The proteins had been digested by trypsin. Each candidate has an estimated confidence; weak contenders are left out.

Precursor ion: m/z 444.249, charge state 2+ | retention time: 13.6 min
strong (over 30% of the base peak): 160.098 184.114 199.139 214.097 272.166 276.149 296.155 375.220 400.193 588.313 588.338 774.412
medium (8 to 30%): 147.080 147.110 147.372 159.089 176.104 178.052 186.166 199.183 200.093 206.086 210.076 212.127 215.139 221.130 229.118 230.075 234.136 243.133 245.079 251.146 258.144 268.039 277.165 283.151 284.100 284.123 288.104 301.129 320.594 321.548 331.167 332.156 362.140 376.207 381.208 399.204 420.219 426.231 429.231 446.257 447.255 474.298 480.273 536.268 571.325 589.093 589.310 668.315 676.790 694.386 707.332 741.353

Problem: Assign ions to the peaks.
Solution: 147.11 y1 | 159.09 imm(W) | 258.14 y2-H2O | 272.17 a2 | 276.15 y2 | 375.22 y3 | 400.19 WNV internal | 474.30 y4 | 571.33 y5-NH3 | 588.34 y5 | 774.41 y6

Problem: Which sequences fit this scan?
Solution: IWNVVEK (0.99)

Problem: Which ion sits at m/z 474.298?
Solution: The peak at m/z 474.298 is the ion y4, which here means the last 4 residues (VVEK), charge 1+.